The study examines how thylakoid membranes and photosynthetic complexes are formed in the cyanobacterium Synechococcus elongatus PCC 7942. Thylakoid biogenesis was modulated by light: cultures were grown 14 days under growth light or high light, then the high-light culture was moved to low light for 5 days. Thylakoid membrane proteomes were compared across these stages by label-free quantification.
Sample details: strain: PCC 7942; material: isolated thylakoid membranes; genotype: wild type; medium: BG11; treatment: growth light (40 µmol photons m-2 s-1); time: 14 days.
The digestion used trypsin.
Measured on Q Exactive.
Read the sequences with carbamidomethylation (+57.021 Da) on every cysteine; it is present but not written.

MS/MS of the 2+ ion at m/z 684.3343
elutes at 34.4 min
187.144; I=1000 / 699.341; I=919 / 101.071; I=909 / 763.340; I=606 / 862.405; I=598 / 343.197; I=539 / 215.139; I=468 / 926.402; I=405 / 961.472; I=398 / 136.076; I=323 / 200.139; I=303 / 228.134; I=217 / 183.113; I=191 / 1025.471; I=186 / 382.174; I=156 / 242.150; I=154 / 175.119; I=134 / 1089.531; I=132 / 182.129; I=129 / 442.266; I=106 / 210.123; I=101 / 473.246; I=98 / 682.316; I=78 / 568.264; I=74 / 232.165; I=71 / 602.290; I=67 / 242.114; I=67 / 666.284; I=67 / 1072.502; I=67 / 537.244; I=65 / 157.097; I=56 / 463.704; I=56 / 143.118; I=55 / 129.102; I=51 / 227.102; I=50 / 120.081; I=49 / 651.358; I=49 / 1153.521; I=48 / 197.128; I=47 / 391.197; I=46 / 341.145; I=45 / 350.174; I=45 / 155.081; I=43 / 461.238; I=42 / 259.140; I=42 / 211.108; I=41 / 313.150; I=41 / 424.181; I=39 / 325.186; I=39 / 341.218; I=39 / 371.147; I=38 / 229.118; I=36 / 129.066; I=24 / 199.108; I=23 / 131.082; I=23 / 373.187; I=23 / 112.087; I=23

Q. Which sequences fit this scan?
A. TLQVYPENM[Oxidation]TR, secure, 99%

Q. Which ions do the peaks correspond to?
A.
  175.119 y1
  537.244 y4
  666.284 y5
  763.340 y6
  382.174 y6^2
  926.402 y7
  463.704 y7^2
  1025.471 y8
  1153.521 y9
  215.139 b2
  343.197 b3
  442.266 b4
  259.140 y2-17
  473.246 y4-64
  602.290 y5-64
  699.341 y6-64
  350.174 y6-64^2
  862.405 y7-64
  961.472 y8-64
  1089.531 y9-64
  568.264 y9-18^2
  197.128 b2-18
  325.186 b3-18
  187.144 a2
  199.108 internal PE-28
  200.139 internal QV-28
  227.102 internal PE
  228.134 internal QV
  242.150 internal LQ
  341.145 internal PEN
  341.218 internal LQV
  391.197 internal QVY
  101.071 imm Q
  112.087 imm R-17
  136.076 imm Y

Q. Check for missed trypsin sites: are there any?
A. It has none.

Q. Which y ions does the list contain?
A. y1, y4, y5, y6, y7, y8 and y9.

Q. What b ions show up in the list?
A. b2, b3 and b4.